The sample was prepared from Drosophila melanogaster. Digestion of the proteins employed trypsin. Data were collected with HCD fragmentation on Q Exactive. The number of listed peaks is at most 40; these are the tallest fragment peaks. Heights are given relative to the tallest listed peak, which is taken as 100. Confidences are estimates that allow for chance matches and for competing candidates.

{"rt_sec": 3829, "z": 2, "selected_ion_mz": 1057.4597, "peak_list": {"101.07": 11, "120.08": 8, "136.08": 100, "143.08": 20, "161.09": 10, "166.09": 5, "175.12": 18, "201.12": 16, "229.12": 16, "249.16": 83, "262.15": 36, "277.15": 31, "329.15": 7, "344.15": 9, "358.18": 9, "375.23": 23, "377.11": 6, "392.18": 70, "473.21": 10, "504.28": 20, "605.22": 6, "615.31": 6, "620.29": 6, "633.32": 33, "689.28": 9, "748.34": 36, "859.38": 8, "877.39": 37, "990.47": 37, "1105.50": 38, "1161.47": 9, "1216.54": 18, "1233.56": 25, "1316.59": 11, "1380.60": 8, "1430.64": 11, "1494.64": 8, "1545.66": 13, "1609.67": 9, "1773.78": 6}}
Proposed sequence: YIDLDNM[Oxidation]QDLEDEEISR, highly likely, 90%
Modifications: oxidation on M7
Molecular formula: C87H136N22O37S
Precursor error: -5.2 ppm
Share of listed intensity explained: 88%
Backbone bonds with an ion: 15 of 16
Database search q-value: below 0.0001
Order taken from the database: Y1-I2
Fragment annotation: Imm-Q 101.07; Imm-Y 136.08; y1 175.12; internal IS 201.12; internal ID 229.12; a2 249.16; y2 262.15; b2 277.15; y3 375.23; internal DNM[Oxidation] 377.11; b3 392.18; y4 504.28; y5-H2O 615.31; b5 620.29; y5 633.32; y6 748.34; y7-H2O 859.38; y7 877.39; y8 990.47; y9 1105.50; y10-NH3 1216.54; y10 1233.56; y11-CH4SO 1316.59; y11 1380.60; y12-CH4SO 1430.64; y12 1494.64; y13-CH4SO 1545.66; y13 1609.67; y15-CH4SO 1773.78